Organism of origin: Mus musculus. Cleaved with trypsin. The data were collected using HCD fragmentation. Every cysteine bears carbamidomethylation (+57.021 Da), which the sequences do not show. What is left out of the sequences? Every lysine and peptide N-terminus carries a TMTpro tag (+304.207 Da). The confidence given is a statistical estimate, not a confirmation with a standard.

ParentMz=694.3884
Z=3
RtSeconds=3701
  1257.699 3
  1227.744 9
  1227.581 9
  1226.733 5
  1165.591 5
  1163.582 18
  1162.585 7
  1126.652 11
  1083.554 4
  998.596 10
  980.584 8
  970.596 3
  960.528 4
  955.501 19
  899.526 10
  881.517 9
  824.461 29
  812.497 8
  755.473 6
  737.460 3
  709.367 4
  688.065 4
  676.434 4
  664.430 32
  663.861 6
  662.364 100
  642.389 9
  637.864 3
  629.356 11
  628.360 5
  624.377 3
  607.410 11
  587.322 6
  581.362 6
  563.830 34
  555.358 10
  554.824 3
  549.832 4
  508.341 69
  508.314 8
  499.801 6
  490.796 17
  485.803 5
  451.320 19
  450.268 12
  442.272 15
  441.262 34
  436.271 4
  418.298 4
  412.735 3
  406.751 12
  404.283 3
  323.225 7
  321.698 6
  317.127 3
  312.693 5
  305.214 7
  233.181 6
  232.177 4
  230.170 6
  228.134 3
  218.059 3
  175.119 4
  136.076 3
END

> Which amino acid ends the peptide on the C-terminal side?
K, lysine.

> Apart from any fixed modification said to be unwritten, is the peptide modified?
No modification to report.

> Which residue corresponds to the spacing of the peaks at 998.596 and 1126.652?
Observed difference: 128.056. Matching residue: glutamine (Q). Residue mass: 128.059.

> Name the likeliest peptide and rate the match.
* HLSLGSVQMCGVGK: 0.99

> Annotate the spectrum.
ion	m/z
CG internal	218.059
VQ internal	228.134
intact tag	305.214
b3-18^2	312.693
CGV internal	317.127
b3^2	321.698
b5^2	406.751
y5^2	412.735
b6-18^2	441.262
b1	442.272
b6^2	450.268
y1	451.320
b7-18^2	490.796
b7^2	499.801
y2	508.341
b8-18^2	554.824
b2	555.358
b8^2	563.830
y3	607.410
b3-18	624.377
b9^2	629.356
b3	642.389
y4	664.430
b10^2	709.367
b4-18	737.460
b4	755.473
b5	812.497
y5	824.461
b6-18	881.517
b6	899.526
y6	955.501
a7	970.596
b7-18	980.584
b7	998.596
y7	1083.554
b8	1126.652
b9	1257.699

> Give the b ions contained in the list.
b1, b2, b3, b4, b5, b6, b7, b8, b9 and b10.

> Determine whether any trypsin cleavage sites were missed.
No, none.

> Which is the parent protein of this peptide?
Glycogen debranching enzyme (Agl, F8VPN4), residues 1039 to 1052.